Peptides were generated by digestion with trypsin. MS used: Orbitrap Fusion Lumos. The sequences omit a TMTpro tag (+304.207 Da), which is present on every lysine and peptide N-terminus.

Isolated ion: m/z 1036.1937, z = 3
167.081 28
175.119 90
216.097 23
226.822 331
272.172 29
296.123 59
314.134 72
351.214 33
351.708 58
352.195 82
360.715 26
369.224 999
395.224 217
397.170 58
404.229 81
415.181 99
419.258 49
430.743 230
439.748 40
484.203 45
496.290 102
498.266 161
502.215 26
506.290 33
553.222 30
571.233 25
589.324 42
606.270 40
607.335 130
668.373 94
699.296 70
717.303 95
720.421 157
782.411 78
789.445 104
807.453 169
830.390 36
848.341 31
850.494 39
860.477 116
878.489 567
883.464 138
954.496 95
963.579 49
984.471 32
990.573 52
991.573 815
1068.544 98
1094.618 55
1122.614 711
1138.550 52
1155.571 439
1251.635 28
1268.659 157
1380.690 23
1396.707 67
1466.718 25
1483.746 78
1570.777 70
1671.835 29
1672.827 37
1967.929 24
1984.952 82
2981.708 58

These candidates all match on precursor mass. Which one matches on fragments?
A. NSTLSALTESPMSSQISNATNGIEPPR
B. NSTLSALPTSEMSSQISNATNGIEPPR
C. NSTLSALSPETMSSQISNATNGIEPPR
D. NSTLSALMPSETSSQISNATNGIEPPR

Candidate D. Counting the matched b and y ions gives 21 for A, 21 for B, 21 for C and 24 for D.

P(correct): 0.99
Ion assignments: y1 at 175.119, y2 at 272.172, y3 at 369.224, y4 at 498.266, y6 at 668.373, y7 at 782.411, y8 at 883.464, y9 at 954.496, y10 at 1068.544, y11 at 1155.571, y12 at 1268.659, y13 at 1396.707, y14 at 1483.746, y15 at 1570.777, y16 at 1671.835, y19 at 1984.952, b1 at 419.258, b2 at 506.290, b3 at 607.335, b4 at 720.421, b5 at 807.453, b6 at 878.489, b7 at 991.573, b8 at 1122.614, y3-18 at 351.214, y3-17 at 352.195, y11-17 at 1138.550, y12-17 at 1251.635, y14-17 at 1466.718, y19-17 at 1967.929, y19-17(2+) at 984.471, b3-18 at 589.324, b5-18 at 789.445, b6-18 at 860.477, a6 at 850.494, a7 at 963.579, a8 at 1094.618, int(SQ) at 216.097, int(PSE-18) at 296.123, int(PSE) at 314.134, int(PSET) at 415.181, int(PSETS) at 502.215, y16+i at 1672.827